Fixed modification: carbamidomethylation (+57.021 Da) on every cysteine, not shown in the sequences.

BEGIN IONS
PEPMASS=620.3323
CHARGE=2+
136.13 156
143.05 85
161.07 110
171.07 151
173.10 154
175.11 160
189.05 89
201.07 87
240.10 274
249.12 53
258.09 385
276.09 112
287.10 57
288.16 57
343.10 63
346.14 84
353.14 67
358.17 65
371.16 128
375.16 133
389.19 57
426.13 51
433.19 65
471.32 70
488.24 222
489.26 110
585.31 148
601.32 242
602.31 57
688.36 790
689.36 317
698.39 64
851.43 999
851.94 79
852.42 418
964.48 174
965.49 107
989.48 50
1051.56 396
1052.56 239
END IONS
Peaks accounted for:
175.11  y1+ +R
375.16  y3+ +AE
488.24  y4+ +L
601.32  y5+ +I
688.36  y6+ +S
851.43  y7+ +Y
426.13  y7++
964.48  y8+ +L
1051.56  y9+ +S
189.05  b2+ +ST
276.09  b3+ +S
389.19  b4+ +L
287.10  y2-NH3+
358.17  y3-NH3+
471.32  y4-NH3+
171.07  b2-H2O+
258.09  b3-H2O+
371.16  b4-H2O+
161.07  a2+
136.13  immonium Y
602.31  y5+ iso1
689.36  y6+ iso1
965.49  y8+ iso1
1052.56  y9+ iso1
Candidates, best first:
1. STSLYSILAER [very strong, 99%]
Bond coverage: 8 of 10 | Protein: Type II secretion system protein E (Tery_1748, Q114R6) | Residues: 433-443 | Protein's organism: Trichodesmium erythraeum | Order not fixed by the main ion series: S1-T2, A9-E10

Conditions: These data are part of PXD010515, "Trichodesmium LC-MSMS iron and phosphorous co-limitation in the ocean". Sample organism: Trichodesmium erythraeum IMS101. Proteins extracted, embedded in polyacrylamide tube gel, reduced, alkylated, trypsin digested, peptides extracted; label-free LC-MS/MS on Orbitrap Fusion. Recorded for this sample: strain: IMS101. Proteolytic enzyme: trypsin. Instrument used: Orbitrap Fusion. The fragment scans are low resolution (about ±0.5 m/z).